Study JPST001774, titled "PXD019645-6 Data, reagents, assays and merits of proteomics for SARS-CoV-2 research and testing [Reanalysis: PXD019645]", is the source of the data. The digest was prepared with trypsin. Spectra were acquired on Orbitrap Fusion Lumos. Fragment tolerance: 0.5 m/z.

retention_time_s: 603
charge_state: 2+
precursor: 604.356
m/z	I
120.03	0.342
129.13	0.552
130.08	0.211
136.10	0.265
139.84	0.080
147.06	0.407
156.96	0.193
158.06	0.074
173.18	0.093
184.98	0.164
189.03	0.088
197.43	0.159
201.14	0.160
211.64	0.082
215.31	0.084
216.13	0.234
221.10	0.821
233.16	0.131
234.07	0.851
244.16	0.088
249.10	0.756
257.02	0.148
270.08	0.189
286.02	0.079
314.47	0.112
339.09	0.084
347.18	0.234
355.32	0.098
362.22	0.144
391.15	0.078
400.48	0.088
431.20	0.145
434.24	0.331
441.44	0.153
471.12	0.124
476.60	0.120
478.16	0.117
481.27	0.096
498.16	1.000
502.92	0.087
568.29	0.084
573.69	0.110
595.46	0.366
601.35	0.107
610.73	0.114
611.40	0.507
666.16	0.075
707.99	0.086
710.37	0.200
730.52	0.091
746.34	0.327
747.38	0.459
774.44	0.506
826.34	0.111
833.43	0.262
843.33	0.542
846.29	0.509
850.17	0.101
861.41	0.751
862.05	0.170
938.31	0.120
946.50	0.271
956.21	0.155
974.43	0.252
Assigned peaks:
147.06	y1
234.07	y2
347.18	y3
434.24	y4
710.37	y6
270.08	b2
498.16	b4
611.40	b5
774.44	b6
861.41	b7
974.43	b8
216.13	y2-H2O
481.27	b4-NH3
355.32	a3
833.43	a7
946.50	a8
129.13	a1 or y1-H2O
595.46	prec-H2O 2+
136.10	imm(Y)
Top candidate: RILDLYSLSK
Posterior probability: 99%
Modifications: none | Theoretical neutral mass: 1206.6972 Da | Bonds covered: 7 of 9 | Observed mass: 1206.697 Da | Order not shown by the fragments: R1-I2, L3-D4